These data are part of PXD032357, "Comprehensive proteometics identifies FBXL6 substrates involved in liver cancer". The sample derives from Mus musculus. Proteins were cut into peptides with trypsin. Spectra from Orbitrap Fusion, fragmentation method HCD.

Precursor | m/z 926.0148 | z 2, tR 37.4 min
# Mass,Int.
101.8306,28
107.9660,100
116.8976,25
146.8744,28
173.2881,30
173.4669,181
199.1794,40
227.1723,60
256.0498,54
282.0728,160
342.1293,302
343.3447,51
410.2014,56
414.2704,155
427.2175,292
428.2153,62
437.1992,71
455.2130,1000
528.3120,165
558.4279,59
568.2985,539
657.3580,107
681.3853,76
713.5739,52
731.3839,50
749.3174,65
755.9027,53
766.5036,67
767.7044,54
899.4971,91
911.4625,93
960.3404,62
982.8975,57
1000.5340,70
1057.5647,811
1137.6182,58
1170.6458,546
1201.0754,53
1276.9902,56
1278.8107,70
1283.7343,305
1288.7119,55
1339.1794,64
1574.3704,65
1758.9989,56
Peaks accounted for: 455.2130 -> b(4); 1057.5647 -> y(9); 1170.6458 -> y(10); 568.2985 -> b(5); 1283.7343 -> y(11); 342.1293 -> b(3); 427.2175 -> a(4); 528.3120 -> y(5); 414.2704 -> y(4); 657.3580 -> y(6); 899.4971 -> y(7); 681.3853 -> b(6); 437.1992 -> b(4)-H2O; 1000.5340 -> y(8)
Call: (-17.03)-QTELLLLGTK(+114.04)ENPGLK (confident, 99%)
Elemental formula: C82H139N21O27 | Theoretical neutral mass: 1850.0149 Da | Precursor error: +0.1 ppm | Share of listed intensity explained: 70% | Taxon: Mus musculus | Neutral mass: 1850.015 Da